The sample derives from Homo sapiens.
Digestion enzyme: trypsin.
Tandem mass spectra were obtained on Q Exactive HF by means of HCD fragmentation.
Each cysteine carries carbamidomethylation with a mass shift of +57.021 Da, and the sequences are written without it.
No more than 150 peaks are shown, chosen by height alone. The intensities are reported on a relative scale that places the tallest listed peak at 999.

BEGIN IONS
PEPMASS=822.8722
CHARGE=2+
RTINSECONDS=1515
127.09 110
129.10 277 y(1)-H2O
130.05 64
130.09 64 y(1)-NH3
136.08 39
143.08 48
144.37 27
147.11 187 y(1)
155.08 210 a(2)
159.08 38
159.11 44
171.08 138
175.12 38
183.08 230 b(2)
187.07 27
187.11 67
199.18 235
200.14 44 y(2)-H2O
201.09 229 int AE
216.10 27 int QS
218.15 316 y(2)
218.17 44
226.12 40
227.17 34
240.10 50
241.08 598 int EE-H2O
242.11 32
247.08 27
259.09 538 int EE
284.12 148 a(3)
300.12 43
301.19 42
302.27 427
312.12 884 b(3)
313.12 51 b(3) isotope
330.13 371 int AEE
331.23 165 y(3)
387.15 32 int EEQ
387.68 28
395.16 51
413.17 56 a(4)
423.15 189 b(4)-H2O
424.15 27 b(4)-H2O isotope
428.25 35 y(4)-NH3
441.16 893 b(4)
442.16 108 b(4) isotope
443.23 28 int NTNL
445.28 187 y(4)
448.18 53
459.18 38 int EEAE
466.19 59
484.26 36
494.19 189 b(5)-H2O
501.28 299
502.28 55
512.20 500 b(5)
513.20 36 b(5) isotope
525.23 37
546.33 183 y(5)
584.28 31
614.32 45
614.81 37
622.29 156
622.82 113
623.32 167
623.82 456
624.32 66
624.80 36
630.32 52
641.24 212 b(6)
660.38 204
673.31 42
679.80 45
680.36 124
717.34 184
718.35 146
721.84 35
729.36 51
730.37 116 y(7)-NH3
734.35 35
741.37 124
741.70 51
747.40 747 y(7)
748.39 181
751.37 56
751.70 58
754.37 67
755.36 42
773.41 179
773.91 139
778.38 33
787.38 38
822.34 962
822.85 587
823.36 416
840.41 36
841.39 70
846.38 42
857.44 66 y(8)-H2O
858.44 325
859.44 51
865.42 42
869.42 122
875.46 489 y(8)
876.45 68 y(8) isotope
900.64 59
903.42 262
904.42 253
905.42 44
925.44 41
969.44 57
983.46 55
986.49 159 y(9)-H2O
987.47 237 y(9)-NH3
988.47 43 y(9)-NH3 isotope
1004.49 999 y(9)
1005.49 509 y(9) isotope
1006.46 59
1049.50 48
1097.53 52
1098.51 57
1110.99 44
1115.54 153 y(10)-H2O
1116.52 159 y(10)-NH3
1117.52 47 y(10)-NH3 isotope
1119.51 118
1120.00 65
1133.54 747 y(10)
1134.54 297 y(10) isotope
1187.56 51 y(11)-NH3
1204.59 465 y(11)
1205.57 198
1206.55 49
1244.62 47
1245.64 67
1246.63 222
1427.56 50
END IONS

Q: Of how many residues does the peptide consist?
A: 15 residues.

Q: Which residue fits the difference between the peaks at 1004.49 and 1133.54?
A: The separation is 129.05, consistent with glutamate (E) at residue mass 129.04.

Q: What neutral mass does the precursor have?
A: A neutral mass of 1643.730 Da follows from (m/z − 1.00728) × 2.

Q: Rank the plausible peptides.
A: [-17.0265]-QAEEAEEQSNTNLAK, probability 0.99